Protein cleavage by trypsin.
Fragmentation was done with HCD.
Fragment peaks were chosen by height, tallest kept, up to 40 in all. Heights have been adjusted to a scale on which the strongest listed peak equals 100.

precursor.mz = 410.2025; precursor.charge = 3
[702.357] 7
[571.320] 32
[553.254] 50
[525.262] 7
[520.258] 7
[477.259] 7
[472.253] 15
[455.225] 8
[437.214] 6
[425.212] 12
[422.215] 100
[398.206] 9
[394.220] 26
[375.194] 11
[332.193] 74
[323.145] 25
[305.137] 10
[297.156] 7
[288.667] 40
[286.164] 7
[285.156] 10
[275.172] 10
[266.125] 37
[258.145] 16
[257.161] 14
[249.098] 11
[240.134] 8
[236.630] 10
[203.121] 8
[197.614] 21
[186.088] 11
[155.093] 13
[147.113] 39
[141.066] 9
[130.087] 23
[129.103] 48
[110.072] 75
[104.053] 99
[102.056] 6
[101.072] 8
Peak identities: y_1 +K (147.113), y_2 +Q (275.172), y_3 +G (332.193), y_1-18 (129.103), y_1-17 (130.087), y_2-18 (257.161), y_2-17 (258.145), b_3-18 (297.156), immonium Q (101.072), immonium E (102.056)
Sequences that fit:
#1 GEKGQDGQPGQK [favoured]
Precursor neutral mass: 1227.586 Da